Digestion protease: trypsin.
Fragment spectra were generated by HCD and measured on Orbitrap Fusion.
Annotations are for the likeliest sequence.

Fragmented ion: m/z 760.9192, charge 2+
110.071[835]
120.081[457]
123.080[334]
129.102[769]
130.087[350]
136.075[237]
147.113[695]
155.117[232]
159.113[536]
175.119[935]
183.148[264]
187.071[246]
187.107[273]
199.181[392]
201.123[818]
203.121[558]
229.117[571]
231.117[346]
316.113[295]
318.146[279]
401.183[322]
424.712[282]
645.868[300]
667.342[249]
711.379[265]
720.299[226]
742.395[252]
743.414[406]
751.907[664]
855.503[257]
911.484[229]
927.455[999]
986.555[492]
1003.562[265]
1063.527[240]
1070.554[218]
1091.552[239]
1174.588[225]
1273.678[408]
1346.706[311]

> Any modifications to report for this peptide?
No, nothing to report.

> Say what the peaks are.
y1: 175.119
y8: 1003.562
y11++: 645.868
y12++: 711.379
b2: 231.117
b3: 318.146
b10: 1091.552
b12: 1346.706
y7-NH3: 855.503
y8-NH3: 986.555
y11-NH3: 1273.678
b4-H2O: 401.183
a2: 203.121
precursor-H2O++: 751.907

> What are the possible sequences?
VMSTVMSELIVRR
Conf.: 0.99

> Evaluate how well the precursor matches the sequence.
With a calculated m/z of 760.9180, the error comes to +1.6 ppm.

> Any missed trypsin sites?
Yes: after R12 (1 in all).